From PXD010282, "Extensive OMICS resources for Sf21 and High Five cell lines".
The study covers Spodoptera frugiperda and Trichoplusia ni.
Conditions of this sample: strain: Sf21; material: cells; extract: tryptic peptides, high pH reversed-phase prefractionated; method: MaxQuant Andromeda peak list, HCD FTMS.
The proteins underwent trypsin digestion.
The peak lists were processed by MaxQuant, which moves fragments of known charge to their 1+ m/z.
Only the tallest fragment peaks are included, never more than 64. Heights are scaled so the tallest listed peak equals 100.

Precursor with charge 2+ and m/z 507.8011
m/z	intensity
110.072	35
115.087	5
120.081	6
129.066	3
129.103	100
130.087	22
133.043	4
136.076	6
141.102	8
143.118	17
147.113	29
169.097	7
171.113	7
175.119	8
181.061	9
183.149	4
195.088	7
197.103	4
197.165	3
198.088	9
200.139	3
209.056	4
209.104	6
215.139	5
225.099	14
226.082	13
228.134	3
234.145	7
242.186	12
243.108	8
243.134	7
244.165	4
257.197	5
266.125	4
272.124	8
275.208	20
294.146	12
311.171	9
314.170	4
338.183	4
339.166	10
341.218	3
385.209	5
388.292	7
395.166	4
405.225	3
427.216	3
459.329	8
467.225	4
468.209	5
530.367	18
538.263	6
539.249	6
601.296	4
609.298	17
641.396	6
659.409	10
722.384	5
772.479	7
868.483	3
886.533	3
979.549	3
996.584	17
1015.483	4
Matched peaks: 129.10: y1-18, 130.09: y1-17, 147.11: y1, 225.10: b2-18, 226.08: b2-17, 243.11: b2, 257.20: y2-18, 272.12: internal EAA, 275.21: y2, 314.17: internal LEA, 338.18: b3-18, 339.17: b3-17, 385.21: internal LEAA, 388.29: y3, 459.33: y4, 467.23: b4-18, 468.21: b4-17, 530.37: y5, 538.26: b5-18, 539.25: b5-17, 609.30: b6-18, 641.40: y6-18, 659.41: y6, 722.38: b7-18, 868.48: b8, 886.53: y8
Likeliest peptide: QNLEAALKK
How sure: 99%
Other candidates: none found
Modifications: none; Precursor error: +0.7 ppm; Intensity explained: 56%; Bond coverage: 8 of 8; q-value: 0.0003; Measured neutral mass: 1013.588 Da; Stretches of unproven order: none